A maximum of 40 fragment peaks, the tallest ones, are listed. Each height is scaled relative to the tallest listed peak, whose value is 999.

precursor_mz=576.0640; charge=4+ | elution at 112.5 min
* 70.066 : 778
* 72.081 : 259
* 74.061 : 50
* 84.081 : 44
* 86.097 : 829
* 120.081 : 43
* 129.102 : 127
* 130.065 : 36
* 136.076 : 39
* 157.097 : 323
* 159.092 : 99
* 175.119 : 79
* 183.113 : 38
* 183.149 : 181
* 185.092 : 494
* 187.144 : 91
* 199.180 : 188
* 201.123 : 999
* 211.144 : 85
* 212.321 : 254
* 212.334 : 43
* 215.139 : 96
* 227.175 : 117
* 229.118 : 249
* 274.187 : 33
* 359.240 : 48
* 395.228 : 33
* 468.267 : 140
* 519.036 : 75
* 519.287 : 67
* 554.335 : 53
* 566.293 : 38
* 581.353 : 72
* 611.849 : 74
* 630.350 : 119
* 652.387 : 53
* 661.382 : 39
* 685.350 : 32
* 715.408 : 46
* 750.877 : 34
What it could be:
#1 DLPSPIGNWVDVKEVALGHVR (0.99)
Mods: none; Formula: C104H165N29O30; Calculated mass: 2300.2277 Da; Explained intensity: 80%; Bond coverage: 10 of 20; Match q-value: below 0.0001
Peak assignments:
immonium P 70.07
immonium V 72.08
immonium K-NH3 84.08
immonium L/I 86.10
int(PS-CO) 157.10
immonium W 159.09
y1+ 175.12
int(LP-CO) 183.15
int(PS) 185.09
a2+ 201.12
int(LP) 211.14
b2+ 229.12
y2+ 274.19
int(LPSP) 395.23
y4+ 468.27
y19++++ 519.04
y19++++ M+1 519.29
y10++ 554.34
int(PSPIGN) 566.29
y5+ 581.35
y11++ 611.85
y17+++ 630.35
y6+ 652.39
y12++ 661.38

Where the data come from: The specimen is from Cryptococcus neoformans VNI. The study asks how combined iron and copper exposure changes the cytoplasmic proteome of two clinical isolates of Cryptococcus neoformans var. grubii VNI with high and low pathogenicity. Each isolate was grown in minimal medium with or without 50 µM iron plus 500 µM copper, in four biological replicates, and the conditions were compared by label-free quantitative proteomics. Proteins were digested with trypsin. Source instrument: Q Exactive HF.